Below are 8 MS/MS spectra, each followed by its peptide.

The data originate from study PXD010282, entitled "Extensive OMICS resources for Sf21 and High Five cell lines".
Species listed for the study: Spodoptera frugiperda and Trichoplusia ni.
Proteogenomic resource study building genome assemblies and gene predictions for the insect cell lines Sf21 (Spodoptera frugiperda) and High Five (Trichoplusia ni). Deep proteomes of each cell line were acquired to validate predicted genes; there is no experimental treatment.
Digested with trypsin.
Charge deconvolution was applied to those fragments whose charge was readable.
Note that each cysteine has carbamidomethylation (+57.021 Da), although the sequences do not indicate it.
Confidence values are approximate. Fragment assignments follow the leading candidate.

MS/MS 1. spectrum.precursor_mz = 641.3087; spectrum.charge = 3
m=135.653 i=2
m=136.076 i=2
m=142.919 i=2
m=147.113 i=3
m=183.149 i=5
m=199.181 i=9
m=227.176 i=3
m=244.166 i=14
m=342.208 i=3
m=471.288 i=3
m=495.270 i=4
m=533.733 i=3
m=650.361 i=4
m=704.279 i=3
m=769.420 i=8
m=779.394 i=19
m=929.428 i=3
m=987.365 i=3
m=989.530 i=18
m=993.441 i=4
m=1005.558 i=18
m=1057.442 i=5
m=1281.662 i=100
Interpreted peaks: 147.113 -> y1 +K; 244.166 -> y2 +P; 779.394 -> y7; 989.530 -> y9 +PI; 495.270 -> y9²⁺; 704.279 -> b6
Sequence: FNHSSMQTPIETSFAPK
ID confidence: fairly confident
Formula: C85H128N22O27S; Matched intensity: 26%; Backbone bonds with an ion: 5 of 16; Species: Trichoplusia ni; Residues the ladder does not order: F1-M6, Q7-T8, P9-I10, E11-A15

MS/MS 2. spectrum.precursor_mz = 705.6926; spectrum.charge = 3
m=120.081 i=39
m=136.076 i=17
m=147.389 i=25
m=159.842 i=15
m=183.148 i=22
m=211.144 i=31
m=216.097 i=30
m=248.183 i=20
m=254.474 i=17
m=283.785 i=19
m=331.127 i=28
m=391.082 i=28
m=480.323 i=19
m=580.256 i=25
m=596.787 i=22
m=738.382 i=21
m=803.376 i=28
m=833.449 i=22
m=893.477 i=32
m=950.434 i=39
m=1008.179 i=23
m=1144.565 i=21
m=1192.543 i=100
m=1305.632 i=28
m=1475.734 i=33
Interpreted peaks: 803.376 -> y6; 950.434 -> y7 +F; 1192.543 -> y9 +NQ; 596.787 -> y9²⁺; 1305.632 -> y10 +L; 1475.734 -> y12 +AV; 738.382 -> y12²⁺; 216.097 -> b2 +TN; 331.127 -> b3 +D; 183.148 -> internal-PL-CO; 211.144 -> internal-PL; 120.081 -> immonium F
Sequence: TNDPLVAVLNQFSQHFER
ID confidence: fairly confident
Formula: C94H143N27O29; Matched intensity: 60%; Backbone bonds with an ion: 7 of 17; Species: Trichoplusia ni; Residues the ladder does not order: T1-N2, P4-V6, A7-V8, N10-Q11, S13-R18

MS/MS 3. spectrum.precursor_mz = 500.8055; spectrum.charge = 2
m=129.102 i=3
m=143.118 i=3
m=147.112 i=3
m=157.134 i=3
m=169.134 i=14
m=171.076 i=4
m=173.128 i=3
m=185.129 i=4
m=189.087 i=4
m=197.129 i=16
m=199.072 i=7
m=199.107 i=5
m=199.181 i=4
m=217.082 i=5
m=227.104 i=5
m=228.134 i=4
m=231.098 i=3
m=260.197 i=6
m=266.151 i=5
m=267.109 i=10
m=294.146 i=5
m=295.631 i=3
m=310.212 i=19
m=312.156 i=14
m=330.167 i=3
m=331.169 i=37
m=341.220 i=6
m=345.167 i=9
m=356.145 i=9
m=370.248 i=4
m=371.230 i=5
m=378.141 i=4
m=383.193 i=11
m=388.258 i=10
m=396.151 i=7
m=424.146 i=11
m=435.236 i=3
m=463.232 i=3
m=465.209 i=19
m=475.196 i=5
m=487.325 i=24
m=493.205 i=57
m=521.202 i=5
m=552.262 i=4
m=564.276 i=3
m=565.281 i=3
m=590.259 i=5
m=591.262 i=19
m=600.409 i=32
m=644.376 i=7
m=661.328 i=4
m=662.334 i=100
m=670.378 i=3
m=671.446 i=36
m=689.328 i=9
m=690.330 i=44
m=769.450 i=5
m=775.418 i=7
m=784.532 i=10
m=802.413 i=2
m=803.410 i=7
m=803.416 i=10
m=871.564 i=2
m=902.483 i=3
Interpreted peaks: 147.112 -> y1 +K; 260.197 -> y2 +L; 388.258 -> y3 +Q; 487.325 -> y4 +V; 600.409 -> y5 +L; 671.446 -> y6 +A; 784.532 -> y7 +L; 871.564 -> y8 +S; 217.082 -> b2 +ES; 330.167 -> b3 +L; 129.102 -> y1-H2O; 370.248 -> y3-H2O; 371.230 -> y3-NH3; 199.072 -> b2-H2O; 312.156 -> b3-H2O; 383.193 -> b4-H2O; 189.087 -> a2; 341.220 -> internal-LVQ
Sequence: ESLALVQLK
ID confidence: confident
Formula: C45H81N11O14; Matched intensity: 27%; Backbone bonds with an ion: 8 of 8; Species: Trichoplusia ni; Residues the ladder does not order: none

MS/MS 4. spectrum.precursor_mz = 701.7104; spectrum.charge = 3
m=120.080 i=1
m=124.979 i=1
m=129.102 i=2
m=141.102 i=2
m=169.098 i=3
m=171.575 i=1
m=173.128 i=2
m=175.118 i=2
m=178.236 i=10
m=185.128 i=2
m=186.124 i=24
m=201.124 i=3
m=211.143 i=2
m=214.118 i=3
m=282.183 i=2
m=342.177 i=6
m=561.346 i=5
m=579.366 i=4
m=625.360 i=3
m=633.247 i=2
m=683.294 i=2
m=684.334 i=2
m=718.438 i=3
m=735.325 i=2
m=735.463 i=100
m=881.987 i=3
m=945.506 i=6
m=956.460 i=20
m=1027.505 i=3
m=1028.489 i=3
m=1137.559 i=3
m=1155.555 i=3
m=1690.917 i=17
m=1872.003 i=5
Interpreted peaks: 175.118 -> y1 +R; 735.463 -> y6; 1690.917 -> y15; 945.506 -> y17²⁺ +QA; 214.118 -> b2 +NV; 342.177 -> b3 +Q; 1872.003 -> y17-H2O; 186.124 -> a2; 141.102 -> internal-AP-CO; 169.098 -> internal-AP; 173.128 -> internal-LS-CO; 201.124 -> internal-LS; 211.143 -> internal-PL; 282.183 -> internal-APL; 561.346 -> internal-PPPLR
Sequence: NVQAPLLSVDTDDPPPLRR
ID confidence: fairly confident
Formula: C91H151N27O30; Matched intensity: 72%; Backbone bonds with an ion: 5 of 18; Residues the ladder does not order: N1-V2, P5-D13, P14-R18

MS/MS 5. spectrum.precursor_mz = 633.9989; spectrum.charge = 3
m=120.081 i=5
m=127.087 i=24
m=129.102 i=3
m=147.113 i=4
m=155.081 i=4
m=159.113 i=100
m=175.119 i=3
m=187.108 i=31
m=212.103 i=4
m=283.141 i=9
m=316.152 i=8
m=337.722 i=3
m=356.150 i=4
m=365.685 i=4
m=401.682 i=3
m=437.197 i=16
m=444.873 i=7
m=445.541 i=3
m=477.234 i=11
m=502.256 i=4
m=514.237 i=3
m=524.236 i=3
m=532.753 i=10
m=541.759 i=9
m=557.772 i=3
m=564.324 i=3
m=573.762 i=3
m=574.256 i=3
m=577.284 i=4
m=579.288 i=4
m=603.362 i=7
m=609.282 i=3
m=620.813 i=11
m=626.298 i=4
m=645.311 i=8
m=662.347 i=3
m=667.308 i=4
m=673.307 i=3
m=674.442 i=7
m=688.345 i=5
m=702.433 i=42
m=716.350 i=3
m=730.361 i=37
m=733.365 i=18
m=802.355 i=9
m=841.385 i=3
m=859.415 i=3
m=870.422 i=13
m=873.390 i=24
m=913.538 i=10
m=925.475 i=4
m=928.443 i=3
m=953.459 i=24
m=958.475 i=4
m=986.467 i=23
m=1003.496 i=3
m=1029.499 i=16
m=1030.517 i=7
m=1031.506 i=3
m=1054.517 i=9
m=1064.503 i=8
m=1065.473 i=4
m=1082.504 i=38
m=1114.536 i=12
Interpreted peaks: 147.113 -> y1 +K; 730.361 -> y6; 365.685 -> y6²⁺; 859.415 -> y7 +E; 603.362 -> b5; 702.433 -> b6 +V; 913.538 -> b8 +PN; 129.102 -> y1-H2O; 841.385 -> y7-H2O; 120.081 -> immonium F
Sequence: FSVRIVPNQEPEEVEK
ID confidence: fairly confident
Formula: C84H134N22O28; Matched intensity: 18%; Backbone bonds with an ion: 6 of 15; Species: Trichoplusia ni; Residues the ladder does not order: F1-I5, P7-N8, P11-E15

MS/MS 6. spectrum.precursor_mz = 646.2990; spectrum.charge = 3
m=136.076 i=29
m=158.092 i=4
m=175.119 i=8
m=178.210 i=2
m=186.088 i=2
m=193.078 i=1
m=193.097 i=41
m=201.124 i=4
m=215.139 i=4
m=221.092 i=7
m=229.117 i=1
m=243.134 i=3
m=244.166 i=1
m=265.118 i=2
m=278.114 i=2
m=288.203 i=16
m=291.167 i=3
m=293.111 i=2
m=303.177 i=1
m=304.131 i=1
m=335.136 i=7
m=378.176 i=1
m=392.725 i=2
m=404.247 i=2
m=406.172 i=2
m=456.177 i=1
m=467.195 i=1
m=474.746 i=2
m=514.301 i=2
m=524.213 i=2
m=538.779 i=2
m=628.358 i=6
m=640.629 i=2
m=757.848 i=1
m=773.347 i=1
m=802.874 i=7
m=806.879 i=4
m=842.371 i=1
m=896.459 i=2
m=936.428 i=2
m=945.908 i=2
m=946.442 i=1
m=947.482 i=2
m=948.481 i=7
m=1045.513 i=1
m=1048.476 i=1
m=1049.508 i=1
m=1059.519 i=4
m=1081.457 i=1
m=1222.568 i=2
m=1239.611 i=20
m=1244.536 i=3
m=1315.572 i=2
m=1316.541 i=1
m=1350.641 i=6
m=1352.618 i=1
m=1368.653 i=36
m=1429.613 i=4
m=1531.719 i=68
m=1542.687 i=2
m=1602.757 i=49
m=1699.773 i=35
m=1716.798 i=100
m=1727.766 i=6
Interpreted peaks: 175.119 -> y1 +R; 288.203 -> y2 +L; 514.301 -> y4 +PE; 392.725 -> y6²⁺ +RN; 538.779 -> y8²⁺ +YE; 1239.611 -> y9 +Y; 1368.653 -> y10 +E; 1531.719 -> y11 +Y; 1602.757 -> y12 +A; 1716.798 -> y13 +N; 221.092 -> b2 +GY; 335.136 -> b3 +N; 406.172 -> b4 +A; 158.092 -> y1-NH3; 896.459 -> y7-NH3; 1059.519 -> y8-NH3; 1350.641 -> y10-H2O; 757.848 -> y11-NH3²⁺; 1699.773 -> y13-NH3; 193.097 -> a2; 378.176 -> a4; 640.629 -> prec-NH3³⁺; 186.088 -> internal-NA; 215.139 -> internal-EL-CO; 243.134 -> internal-EL; 265.118 -> internal-YE-CO; 278.114 -> internal-YN; 293.111 -> internal-YE; 456.177 -> internal-YEY; 136.076 -> immonium Y
Sequence: GYNAYEYYERNPELR
ID confidence: confident
Formula: C87H121N23O28; Matched intensity: 85%; Backbone bonds with an ion: 10 of 14; Residues the ladder does not order: G1-Y2, Y8-E9, R10-N11, P12-E13

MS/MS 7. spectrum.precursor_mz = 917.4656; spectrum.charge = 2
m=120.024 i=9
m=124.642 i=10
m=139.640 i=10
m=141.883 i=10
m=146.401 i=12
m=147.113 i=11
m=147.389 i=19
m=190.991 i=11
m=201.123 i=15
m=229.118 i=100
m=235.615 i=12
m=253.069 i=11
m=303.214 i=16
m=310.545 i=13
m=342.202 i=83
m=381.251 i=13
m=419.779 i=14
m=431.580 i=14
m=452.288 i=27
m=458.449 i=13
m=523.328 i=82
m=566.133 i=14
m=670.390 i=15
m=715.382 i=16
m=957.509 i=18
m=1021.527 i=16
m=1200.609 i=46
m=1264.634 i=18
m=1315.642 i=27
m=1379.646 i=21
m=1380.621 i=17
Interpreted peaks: 147.113 -> y1 +K; 303.214 -> y2 +R; 1379.646 -> y12; 229.118 -> b2 +VE; 342.202 -> b3 +L; 1315.642 -> y12-CH4SO; 201.123 -> a2
Sequence: VELLDGSVM(+15.99)ELDVDRK
ID confidence: fairly confident
Formula: C77H132N20O29S; Matched intensity: 38%; Backbone bonds with an ion: 5 of 15; Species: Trichoplusia ni; Residues the ladder does not order: V1-E2, D5-D14

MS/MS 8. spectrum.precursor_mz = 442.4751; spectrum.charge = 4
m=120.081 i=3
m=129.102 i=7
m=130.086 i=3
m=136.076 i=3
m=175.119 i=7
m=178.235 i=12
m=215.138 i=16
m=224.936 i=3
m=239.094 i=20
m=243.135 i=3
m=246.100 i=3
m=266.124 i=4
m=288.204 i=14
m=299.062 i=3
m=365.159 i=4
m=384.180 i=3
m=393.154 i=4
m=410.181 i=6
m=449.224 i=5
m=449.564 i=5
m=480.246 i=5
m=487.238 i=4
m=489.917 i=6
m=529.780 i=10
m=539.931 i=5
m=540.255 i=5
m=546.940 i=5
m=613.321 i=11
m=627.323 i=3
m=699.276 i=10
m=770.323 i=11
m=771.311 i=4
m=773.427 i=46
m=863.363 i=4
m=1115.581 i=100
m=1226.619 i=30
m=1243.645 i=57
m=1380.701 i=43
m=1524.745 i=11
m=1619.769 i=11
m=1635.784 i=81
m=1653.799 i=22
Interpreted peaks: 175.119 -> y1 +R; 288.204 -> y2 +L; 773.427 -> y6; 480.246 -> y8²⁺ +AD; 529.780 -> y9²⁺ +V; 1115.581 -> y10 +G; 1243.645 -> y11 +Q; 1380.701 -> y12 +H; 489.917 -> y13³⁺ +S; 1524.745 -> y14 +G; 1653.799 -> y15 +E; 243.135 -> b2 +IE; 1226.619 -> y11-NH3; 613.321 -> y11-H2O²⁺; 1635.784 -> y15-H2O; 215.138 -> a2; 266.124 -> internal-HQ; 410.181 -> internal-GSHQ
Sequence: IEGSHQGVADAERELR
ID confidence: confident
Formula: C72H119N25O27; Matched intensity: 77%; Backbone bonds with an ion: 11 of 15; Residues the ladder does not order: A9-D10, A11-E14